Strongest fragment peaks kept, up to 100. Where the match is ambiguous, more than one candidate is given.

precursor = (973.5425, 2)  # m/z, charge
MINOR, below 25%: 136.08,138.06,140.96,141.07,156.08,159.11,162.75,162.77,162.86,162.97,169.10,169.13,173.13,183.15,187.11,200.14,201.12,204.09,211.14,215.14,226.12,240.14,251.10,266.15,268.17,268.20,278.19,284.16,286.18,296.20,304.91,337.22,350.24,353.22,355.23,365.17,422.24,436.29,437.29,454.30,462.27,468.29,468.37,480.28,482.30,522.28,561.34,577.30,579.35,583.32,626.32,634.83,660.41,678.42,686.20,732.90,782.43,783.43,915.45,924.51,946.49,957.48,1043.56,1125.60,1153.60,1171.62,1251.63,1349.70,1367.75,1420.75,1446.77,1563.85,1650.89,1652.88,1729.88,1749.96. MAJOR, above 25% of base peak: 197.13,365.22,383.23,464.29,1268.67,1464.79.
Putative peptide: VPVSVPVPQPYTVDRPVP - 99%
PTMs: none; Formula: C91H144N22O25; Precursor mass error: +1.6 ppm; Matched intensity: 89%; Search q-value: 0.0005; Order not shown by the fragments: V1-P2, T12-V13, R15-P16, V17-P18
Peaks accounted for:
mz,ion
215.14,y2
468.29,y4
583.32,y5
783.43,y7
946.49,y8
1043.56,y9
522.28,y9^2
1171.62,y10
1268.67,y11
634.83,y11^2
1367.75,y12
1464.79,y13
732.90,y13^2
1563.85,y14
782.43,y14^2
1650.89,y15
1749.96,y16
197.13,b2
296.20,b3
383.23,b4
482.30,b5
579.35,b6
678.42,b7
1153.60,y10-H2O
577.30,y10-H2O^2
1251.63,y11-NH3
626.32,y11-NH3^2
1446.77,y13-H2O
278.19,b3-H2O
365.22,b4-H2O
464.29,b5-H2O
561.34,b6-H2O
660.41,b7-H2O
169.13,a2
268.20,a3
355.23,a4
454.30,a5
159.11,internal VS-CO
169.10,internal VS-H2O
173.13,internal TV-CO
187.11,internal VS
201.12,internal TV
226.12,internal PQ
266.15,internal PVS-H2O
268.17,internal VSV-H2O
284.16,internal PVS
286.18,internal VSV
422.24,internal PVPQ
480.28,internal PVSVP
136.08,imm. Y

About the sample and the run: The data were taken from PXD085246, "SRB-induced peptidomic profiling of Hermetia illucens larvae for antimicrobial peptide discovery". Sample: Hermetia illucens. Sample conditions: material: whole larvae; time: fifth-instar larvae, 24 h after challenge; treatment: untreated control; extract: 8 M urea lysate, ultrafiltration filtrate (peptides). Undigested sample; no protease applied. Mass spectrometer: Q Exactive HF-X. Fragmentation method: HCD.